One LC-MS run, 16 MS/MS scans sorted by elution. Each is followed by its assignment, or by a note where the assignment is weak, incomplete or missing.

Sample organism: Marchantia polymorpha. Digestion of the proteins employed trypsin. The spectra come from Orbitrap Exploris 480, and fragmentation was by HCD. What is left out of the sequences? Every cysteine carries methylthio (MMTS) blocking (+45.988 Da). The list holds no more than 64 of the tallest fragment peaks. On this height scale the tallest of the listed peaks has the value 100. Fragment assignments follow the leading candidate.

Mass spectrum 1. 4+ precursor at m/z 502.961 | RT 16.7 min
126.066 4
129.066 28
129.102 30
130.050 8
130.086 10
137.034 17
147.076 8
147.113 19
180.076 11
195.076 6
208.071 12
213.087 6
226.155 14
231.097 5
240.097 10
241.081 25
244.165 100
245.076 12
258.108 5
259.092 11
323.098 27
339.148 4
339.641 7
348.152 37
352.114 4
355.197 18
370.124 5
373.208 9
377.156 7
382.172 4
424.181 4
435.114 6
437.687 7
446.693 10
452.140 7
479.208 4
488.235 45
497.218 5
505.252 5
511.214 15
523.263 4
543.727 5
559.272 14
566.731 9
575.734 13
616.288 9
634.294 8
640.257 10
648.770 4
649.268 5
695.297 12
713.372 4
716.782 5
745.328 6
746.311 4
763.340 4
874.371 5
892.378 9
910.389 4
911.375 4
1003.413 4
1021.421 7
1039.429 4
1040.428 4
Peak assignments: none
Peptide: not identified

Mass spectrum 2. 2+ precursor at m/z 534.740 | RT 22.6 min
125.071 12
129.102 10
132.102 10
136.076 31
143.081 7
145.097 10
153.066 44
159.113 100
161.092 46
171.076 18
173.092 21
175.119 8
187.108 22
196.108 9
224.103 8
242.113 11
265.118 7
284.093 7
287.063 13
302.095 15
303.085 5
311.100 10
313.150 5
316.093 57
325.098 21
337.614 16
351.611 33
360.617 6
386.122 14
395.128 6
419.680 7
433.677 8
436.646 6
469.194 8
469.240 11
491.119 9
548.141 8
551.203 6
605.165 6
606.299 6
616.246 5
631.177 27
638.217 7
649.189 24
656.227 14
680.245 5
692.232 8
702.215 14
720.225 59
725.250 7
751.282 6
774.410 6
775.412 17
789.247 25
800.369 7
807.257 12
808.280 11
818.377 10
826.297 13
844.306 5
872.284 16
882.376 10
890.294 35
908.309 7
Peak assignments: 132.102 = y1; 159.113 = a2; 187.108 = b2; 433.677 = b7 2+; 469.194 = b8 2+; 469.240 = y4; 606.299 = y5; 818.377 = y7-CH4SO; 882.376 = y7
Peptide: SVEM[Oxidation]HHEAL (prob. 50%)

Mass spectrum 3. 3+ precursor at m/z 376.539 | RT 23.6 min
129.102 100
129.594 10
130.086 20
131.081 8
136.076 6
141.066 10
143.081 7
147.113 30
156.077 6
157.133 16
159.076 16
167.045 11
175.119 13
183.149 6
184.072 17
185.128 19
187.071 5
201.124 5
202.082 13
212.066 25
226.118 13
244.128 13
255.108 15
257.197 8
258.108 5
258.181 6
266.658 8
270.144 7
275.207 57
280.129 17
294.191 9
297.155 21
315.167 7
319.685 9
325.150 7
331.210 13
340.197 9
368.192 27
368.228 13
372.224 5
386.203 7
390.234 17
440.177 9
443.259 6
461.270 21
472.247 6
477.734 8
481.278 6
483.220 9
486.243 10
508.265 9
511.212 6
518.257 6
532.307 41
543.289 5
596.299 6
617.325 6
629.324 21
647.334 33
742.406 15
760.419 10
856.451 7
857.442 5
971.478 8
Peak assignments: 129.102 = y1-H2O; 129.594 = y2-NH3 2+; 130.086 = y1-NH3; 131.081 = int. AS-CO; 141.066 = int. AS-H2O; 143.081 = int. AA; 147.113 = y1; 157.133 = a2; 159.076 = int. AS; 184.072 = int. SN-H2O; 185.128 = b2; 187.071 = int. AD; 202.082 = int. SN; 244.128 = int. DK; 257.197 = y2-H2O; 258.108 = int. AAD; 258.181 = y2-NH3; 266.658 = y5 2+; 275.207 = y2; 315.167 = y6 2+; 325.150 = int. NLD[Dehydrated]; 368.192 = b4-H2O; 372.224 = y3-H2O; 386.203 = b4; 390.234 = y3; 443.259 = y4-H2O; 461.270 = y4; 472.247 = y9 2+; 481.278 = b5-H2O; 532.307 = y5; 596.299 = b6; 629.324 = y6; 742.406 = y7; 856.451 = y8
Peptide: IASNLD[Dehydrated]AADKK (prob. 75%) / IAS[Dehydrated]NLDAADKK (prob. 10%)
These differ only in where the modification sits.

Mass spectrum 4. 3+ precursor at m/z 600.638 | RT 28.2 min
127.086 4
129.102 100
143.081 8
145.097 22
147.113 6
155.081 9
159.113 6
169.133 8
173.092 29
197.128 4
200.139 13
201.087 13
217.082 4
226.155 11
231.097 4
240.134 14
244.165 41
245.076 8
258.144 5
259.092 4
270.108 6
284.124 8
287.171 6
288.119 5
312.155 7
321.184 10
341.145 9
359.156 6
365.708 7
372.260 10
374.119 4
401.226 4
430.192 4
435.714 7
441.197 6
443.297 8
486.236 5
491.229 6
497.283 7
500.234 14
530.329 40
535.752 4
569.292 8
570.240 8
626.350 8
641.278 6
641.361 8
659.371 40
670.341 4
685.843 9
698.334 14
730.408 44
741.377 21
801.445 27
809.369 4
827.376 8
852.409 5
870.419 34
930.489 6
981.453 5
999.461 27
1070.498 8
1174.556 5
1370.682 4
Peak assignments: 129.102 = y1-H2O; 143.081 = int. AA; 145.097 = a2; 147.113 = y1; 155.081 = b2-H2O; 169.133 = int. PV-CO; 173.092 = b2; 197.128 = int. PV; 200.139 = int. AK; 201.087 = int. EA; 217.082 = int. ES; 226.155 = y2-H2O; 231.097 = int. TE; 240.134 = int. EK-H2O; 244.165 = y2; 245.076 = int. DE; 258.144 = int. EK; 259.092 = int. EE; 270.108 = int. AES-H2O; 284.124 = b3-H2O; 287.171 = int. SAK; 288.119 = int. AES; 312.155 = int. PVD; 321.184 = y6-H2O 2+; 359.156 = int. AAES; 365.708 = y7 2+; 372.260 = y3; 374.119 = int. DEE; 401.226 = y8 2+; 435.714 = b8 2+; 441.197 = int. PVDE; 443.297 = y4; 491.229 = b9-H2O 2+; 500.234 = b9 2+; 530.329 = y5; 535.752 = b10 2+; 570.240 = int. PVDEE; 626.350 = b6; 641.278 = int. PVDEEA; 641.361 = y6-H2O; 659.371 = y6; 685.843 = y13 2+; 730.408 = y7; 741.377 = b7; 801.445 = y8; 852.409 = b8-H2O; 870.419 = b8; 930.489 = y9; 981.453 = b9-H2O; 999.461 = b9; 1070.498 = b10; 1174.556 = y11; 1370.682 = y13
Peptide: ATEKPVDEEAAESAKPK (prob. 99%)

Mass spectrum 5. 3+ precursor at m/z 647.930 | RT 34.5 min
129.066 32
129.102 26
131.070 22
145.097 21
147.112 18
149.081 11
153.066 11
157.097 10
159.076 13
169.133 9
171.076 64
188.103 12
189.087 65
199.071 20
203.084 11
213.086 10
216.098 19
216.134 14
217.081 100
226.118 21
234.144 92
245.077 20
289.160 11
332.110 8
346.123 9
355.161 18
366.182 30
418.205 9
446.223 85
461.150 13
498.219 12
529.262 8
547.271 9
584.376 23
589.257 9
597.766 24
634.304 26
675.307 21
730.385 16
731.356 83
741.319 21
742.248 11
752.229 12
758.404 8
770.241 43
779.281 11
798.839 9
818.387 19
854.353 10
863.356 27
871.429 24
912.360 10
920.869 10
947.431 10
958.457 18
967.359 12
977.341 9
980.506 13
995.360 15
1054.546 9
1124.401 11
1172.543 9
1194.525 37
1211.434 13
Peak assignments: 129.102 = y1-H2O; 147.112 = y1; 159.076 = int. SA; 189.087 = a2; 199.071 = b2-H2O; 213.086 = int. PD; 216.134 = y2-H2O; 217.081 = b2; 226.118 = int. PQ; 234.144 = y2; 245.077 = int. DE; 332.110 = int. EDS; 346.123 = b3; 355.161 = int. PQE; 366.182 = y7 2+; 446.223 = y4; 461.150 = b4; 498.219 = int. PSTPD; 529.262 = y5-H2O; 547.271 = y5; 634.304 = y6; 731.356 = y7; 741.319 = y14 2+; 742.248 = a7; 752.229 = b7-H2O; 770.241 = b7; 798.839 = y15 2+; 818.387 = y8; 854.353 = y16-H2O 2+; 863.356 = y16 2+; 912.360 = y17-NH3 2+; 920.869 = y17 2+; 947.431 = y9; 967.359 = a9; 977.341 = b9-H2O; 995.360 = b9; 1124.401 = b10; 1172.543 = y11; 1211.434 = b11
Peptide: TDEDSAEPQESPSTPDSK, carrying a sodium ion in place of a proton (+21.982 Da) at an undetermined site (prob. 90%)

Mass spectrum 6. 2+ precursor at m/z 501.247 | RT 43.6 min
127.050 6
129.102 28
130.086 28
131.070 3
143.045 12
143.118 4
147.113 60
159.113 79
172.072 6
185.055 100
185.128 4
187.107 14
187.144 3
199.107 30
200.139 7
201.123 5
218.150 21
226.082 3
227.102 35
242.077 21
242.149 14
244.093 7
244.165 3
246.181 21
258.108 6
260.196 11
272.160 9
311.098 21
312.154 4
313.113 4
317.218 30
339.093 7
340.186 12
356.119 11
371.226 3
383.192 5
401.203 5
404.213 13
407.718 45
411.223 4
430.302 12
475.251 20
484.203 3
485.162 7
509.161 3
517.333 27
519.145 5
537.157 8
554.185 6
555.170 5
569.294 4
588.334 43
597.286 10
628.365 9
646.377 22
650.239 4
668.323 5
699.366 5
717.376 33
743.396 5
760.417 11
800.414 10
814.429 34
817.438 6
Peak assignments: 129.102 = y1-H2O; 130.086 = y1-NH3; 147.113 = y1; 185.055 = b2; 242.077 = b3; 246.181 = y2; 272.160 = int. SIA; 317.218 = y3; 339.093 = b4-NH3; 356.119 = b4; 371.226 = int. SIAV; 401.203 = int. ESIA; 430.302 = y4; 485.162 = b5; 517.333 = y5; 554.185 = b6-H2O; 555.170 = b6-NH3; 628.365 = y6-H2O; 646.377 = y6; 743.396 = y7-NH3; 760.417 = y7; 800.414 = y8-NH3; 817.438 = y8
Peptide: SN[Ammonia-loss]GNESIAVK (prob. 75%)

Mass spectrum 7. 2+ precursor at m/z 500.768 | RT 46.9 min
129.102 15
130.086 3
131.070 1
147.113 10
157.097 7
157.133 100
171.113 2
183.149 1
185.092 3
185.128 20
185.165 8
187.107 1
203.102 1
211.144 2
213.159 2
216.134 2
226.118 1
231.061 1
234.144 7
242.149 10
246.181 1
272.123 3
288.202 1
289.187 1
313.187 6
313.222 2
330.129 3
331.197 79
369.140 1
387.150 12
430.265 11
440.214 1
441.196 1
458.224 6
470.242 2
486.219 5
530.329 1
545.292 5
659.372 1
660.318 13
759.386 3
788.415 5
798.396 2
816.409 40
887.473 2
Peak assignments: 129.102 = y1-H2O; 130.086 = y1-NH3; 147.113 = y1; 157.097 = int. GV; 157.133 = a2; 171.113 = int. IG; 185.092 = int. PS; 185.128 = b2; 216.134 = y2-H2O; 231.061 = int. DD; 234.144 = y2; 242.149 = b3; 272.123 = int. GVD; 313.187 = y3-H2O; 330.129 = int. VDD; 331.197 = y3; 387.150 = int. GVDD; 430.265 = y4; 545.292 = y5; 660.318 = y6; 759.386 = y7; 798.396 = y8-H2O; 816.409 = y8
Peptide: AIGVDDVPSK (prob. 99%)

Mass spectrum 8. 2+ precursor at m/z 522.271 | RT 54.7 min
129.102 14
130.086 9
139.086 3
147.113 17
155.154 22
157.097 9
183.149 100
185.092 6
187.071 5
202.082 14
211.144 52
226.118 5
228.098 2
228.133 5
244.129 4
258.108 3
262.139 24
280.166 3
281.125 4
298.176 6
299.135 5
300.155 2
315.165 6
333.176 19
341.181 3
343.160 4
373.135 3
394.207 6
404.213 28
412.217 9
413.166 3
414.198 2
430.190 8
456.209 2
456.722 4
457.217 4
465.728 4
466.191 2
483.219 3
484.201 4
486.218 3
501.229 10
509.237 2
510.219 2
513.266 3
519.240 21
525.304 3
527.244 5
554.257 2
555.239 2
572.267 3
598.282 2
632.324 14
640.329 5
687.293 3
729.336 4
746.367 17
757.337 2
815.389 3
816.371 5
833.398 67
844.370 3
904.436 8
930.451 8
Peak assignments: 129.102 = y1-H2O; 130.086 = y1-NH3; 147.113 = y1; 183.149 = a2; 187.071 = int. DA; 202.082 = int. SN; 211.144 = b2; 228.133 = int. NL; 244.129 = y2-H2O; 258.108 = int. DAA; 262.139 = y2; 280.166 = b3-H2O; 298.176 = b3; 300.155 = int. LDA; 315.165 = y3-H2O; 333.176 = y3; 343.160 = int. NLD; 373.135 = int. DAAD; 394.207 = b4-H2O; 404.213 = y4; 412.217 = b4; 414.198 = int. NLDA; 430.190 = int. SNLD; 501.229 = y5-H2O; 513.266 = precursor-H2O 2+; 519.240 = y5; 525.304 = b5; 632.324 = y6; 640.329 = b6; 729.336 = y7-NH3; 746.367 = y7; 815.389 = y8-H2O; 816.371 = y8-NH3; 833.398 = y8; 904.436 = y9
Peptide: [Delta:H(2)C(2)]-IASNLDAADK (prob. 70%)

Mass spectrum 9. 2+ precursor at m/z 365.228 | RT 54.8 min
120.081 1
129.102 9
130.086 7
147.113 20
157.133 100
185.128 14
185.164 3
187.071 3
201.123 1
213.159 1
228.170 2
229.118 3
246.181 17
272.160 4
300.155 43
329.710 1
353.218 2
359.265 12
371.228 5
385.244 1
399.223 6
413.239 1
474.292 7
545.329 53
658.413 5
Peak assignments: 129.102 = y1-H2O; 130.086 = y1-NH3; 147.113 = y1; 157.133 = a2; 185.128 = b2; 185.164 = int. LV-CO; 187.071 = int. AD; 201.123 = int. DL-CO; 213.159 = int. LV; 228.170 = a3; 229.118 = int. DL; 246.181 = y2; 300.155 = int. IAD; 329.710 = y6 2+; 359.265 = y3; 399.223 = int. ADLV; 413.239 = int. IADL; 474.292 = y4; 545.329 = y5; 658.413 = y6
Peptide: AIADLVK (prob. 98%)

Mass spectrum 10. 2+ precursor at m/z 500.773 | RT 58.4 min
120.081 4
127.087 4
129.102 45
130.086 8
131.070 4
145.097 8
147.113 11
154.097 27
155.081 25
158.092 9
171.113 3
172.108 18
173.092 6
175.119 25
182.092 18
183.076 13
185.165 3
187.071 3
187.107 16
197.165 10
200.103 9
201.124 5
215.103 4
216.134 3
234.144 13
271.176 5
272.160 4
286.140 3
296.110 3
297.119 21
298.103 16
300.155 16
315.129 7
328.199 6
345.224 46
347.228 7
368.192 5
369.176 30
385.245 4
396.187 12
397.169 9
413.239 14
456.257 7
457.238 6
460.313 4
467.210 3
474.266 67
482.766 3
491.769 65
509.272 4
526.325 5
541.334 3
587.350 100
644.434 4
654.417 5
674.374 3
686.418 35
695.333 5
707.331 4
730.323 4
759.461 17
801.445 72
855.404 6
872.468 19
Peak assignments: 158.092 = y1-NH3; 171.113 = int. GL; 172.108 = a2; 175.119 = y1; 182.092 = b2-H2O; 183.076 = b2-NH3; 187.071 = int. AD; 187.107 = int. DV-CO; 200.103 = b2; 215.103 = int. DV; 271.176 = y2-NH3; 286.140 = int. ADV; 297.119 = b3-H2O; 298.103 = b3-NH3; 300.155 = int. IEG; 315.129 = b3; 328.199 = y3-NH3; 345.224 = y3; 396.187 = b4-H2O; 397.169 = b4-NH3; 413.239 = int. IEGL; 456.257 = y4-H2O; 457.238 = y4-NH3; 474.266 = y4; 491.769 = precursor-H2O 2+; 509.272 = b5-H2O; 587.350 = y5; 686.418 = y6; 695.333 = b7-H2O; 801.445 = y7
Peptide: QADVIEGLR (prob. 99%)

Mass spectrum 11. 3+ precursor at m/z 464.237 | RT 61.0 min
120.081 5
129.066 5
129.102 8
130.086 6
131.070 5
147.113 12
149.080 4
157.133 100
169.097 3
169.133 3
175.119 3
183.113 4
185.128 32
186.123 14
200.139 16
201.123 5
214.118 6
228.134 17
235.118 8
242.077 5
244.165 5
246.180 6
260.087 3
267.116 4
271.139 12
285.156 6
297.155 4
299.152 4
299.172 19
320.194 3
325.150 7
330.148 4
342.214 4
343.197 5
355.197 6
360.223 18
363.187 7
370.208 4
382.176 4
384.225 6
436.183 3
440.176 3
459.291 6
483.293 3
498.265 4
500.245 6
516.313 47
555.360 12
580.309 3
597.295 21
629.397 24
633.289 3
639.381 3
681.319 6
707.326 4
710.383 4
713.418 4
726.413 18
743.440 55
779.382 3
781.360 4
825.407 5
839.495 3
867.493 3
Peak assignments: 129.066 = b2; 129.102 = y1-H2O; 130.086 = y1-NH3; 147.113 = y1; 299.152 = y5 2+; 363.187 = y3; 498.265 = y9 2+; 500.245 = y4; 597.295 = y5; 681.319 = b8; 710.383 = y6; 825.407 = y7
Peptide: GALD[Dehydrated]GGLDIPHSEK (prob. 35%)

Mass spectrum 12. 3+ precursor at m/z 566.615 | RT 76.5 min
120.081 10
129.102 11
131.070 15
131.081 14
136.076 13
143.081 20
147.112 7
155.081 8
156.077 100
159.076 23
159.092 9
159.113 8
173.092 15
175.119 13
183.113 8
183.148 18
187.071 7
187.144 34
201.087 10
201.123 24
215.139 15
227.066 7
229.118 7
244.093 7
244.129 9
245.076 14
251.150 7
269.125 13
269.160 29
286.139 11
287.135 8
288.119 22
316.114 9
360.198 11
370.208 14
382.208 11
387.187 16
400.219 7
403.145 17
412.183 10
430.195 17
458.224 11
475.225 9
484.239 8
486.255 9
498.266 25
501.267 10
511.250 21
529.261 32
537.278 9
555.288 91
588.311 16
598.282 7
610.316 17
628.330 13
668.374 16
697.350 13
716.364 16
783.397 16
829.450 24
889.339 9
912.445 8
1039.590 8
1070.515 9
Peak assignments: 131.081 = int. TG-CO; 143.081 = b2; 155.081 = int. AT-H2O; 156.077 = y1; 159.076 = int. TG; 173.092 = int. AT; 187.071 = int. GE; 187.144 = int. TL-CO; 201.087 = int. AE; 201.123 = int. EV-CO; 215.139 = int. TL; 227.066 = int. ED-H2O; 229.118 = int. EV; 244.129 = b3; 245.076 = int. ED; 251.150 = y2-H2O; 269.160 = y2; 286.139 = int. GEV; 287.135 = int. GGAT; 288.119 = int. TGE; 316.114 = int. AED; 370.208 = y3; 387.187 = int. TGEV; 403.145 = int. SAED; 412.183 = b5-H2O; 430.195 = b5; 498.266 = y5; 501.267 = a6; 511.250 = b6-H2O; 529.261 = b6; 537.278 = y6-H2O; 555.288 = y6; 610.316 = b7-H2O; 628.330 = b7; 668.374 = y7; 697.350 = b8-H2O; 783.397 = y8; 912.445 = y9; 1070.515 = y11
Peptide: AATGEVVSAEDLGGATLH (prob. 99%)

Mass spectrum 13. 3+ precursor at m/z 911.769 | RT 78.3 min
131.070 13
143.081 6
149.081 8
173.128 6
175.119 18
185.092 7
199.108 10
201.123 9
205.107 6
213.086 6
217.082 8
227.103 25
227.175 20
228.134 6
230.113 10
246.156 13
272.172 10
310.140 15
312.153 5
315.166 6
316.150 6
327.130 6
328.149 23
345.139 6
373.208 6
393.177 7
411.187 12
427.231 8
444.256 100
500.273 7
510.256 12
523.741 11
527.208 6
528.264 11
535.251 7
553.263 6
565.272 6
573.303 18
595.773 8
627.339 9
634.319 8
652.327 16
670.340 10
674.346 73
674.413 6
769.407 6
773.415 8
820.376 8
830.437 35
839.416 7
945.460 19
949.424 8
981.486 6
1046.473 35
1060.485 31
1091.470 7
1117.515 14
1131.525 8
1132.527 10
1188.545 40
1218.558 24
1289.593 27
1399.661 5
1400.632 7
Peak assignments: 143.081 = b2; 173.128 = int. TV-CO; 175.119 = y1; 199.108 = int. PE-CO; 201.123 = int. TV; 217.082 = int. DT; 227.103 = int. PE; 230.113 = int. TQ; 310.140 = int. PET-H2O; 316.150 = int. TVD; 327.130 = int. DTQ-H2O; 328.149 = int. PET; 345.139 = int. DTQ; 427.231 = y4-NH3; 444.256 = y4; 528.264 = int. PETTV; 553.263 = b6-H2O; 573.303 = y5; 652.327 = b7-H2O; 670.340 = b7; 674.346 = y6; 769.407 = b8; 773.415 = y7; 830.437 = y8; 945.460 = y9; 981.486 = b10-H2O; 1060.485 = y10; 1131.525 = y11; 1132.527 = y11 iso1; 1188.545 = y12; 1289.593 = y13; 1400.632 = y14-NH3
Peptide: AAPETTVVETVDTQTGADDGVTEPATR at M+2 (prob. 99%)

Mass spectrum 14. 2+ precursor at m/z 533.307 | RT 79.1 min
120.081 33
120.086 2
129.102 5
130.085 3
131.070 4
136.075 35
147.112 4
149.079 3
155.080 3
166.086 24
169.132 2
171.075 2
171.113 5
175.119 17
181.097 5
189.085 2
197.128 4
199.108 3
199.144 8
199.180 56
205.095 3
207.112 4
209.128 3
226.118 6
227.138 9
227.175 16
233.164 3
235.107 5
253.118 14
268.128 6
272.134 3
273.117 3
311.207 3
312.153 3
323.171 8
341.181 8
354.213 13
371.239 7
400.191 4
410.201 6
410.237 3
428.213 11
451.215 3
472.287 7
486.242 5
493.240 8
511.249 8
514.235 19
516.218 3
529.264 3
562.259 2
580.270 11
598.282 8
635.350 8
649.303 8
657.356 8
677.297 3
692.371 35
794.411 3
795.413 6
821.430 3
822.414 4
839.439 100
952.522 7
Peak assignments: 120.081 = imm. F; 136.075 = imm. Y; 169.132 = int. PV-CO; 171.113 = int. TP-CO; 175.119 = y1; 181.097 = int. TP-H2O; 197.128 = int. PV; 199.108 = int. TP; 199.180 = a2; 205.095 = int. FG; 227.175 = b2; 354.213 = y3-NH3; 371.239 = y3; 472.287 = y4; 635.350 = y5; 692.371 = y6; 821.430 = y7-H2O; 822.414 = y7-NH3; 839.439 = y7; 952.522 = y8
Peptide: IIFGYTPVR (prob. 99%)

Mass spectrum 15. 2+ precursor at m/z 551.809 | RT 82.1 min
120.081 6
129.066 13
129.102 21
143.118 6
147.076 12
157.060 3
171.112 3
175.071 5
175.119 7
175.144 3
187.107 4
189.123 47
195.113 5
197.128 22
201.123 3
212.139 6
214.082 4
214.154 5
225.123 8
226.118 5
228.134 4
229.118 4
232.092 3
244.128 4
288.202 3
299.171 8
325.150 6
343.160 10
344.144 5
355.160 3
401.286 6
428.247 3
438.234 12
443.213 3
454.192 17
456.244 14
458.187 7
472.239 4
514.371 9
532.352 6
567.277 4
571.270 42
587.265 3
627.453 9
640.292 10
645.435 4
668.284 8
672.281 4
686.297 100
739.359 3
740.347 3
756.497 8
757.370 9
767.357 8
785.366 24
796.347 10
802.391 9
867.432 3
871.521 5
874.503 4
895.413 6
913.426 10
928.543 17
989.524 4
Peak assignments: 147.076 = a2; 157.060 = b2-H2O; 175.071 = b2; 175.119 = y1; 214.082 = b3-H2O; 232.092 = b3; 288.202 = y2; 401.286 = y3; 514.371 = y4; 627.453 = y5; 756.497 = y6; 871.521 = y7; 928.543 = y8
Peptide: SSGDELLLIR (prob. 90%)

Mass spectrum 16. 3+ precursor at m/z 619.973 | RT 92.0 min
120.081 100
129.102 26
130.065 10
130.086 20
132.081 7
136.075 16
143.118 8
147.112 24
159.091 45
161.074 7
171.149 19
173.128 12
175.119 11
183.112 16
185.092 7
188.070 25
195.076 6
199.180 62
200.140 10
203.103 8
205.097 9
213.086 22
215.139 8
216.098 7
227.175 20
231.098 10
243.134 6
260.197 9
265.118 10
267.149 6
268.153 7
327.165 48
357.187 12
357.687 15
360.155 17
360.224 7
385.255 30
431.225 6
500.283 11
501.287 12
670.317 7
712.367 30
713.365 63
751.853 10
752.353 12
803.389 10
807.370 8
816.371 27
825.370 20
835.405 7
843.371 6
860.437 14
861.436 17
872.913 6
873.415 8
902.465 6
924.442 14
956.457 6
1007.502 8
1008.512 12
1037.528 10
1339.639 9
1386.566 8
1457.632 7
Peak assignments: none
Peptide: no reliable match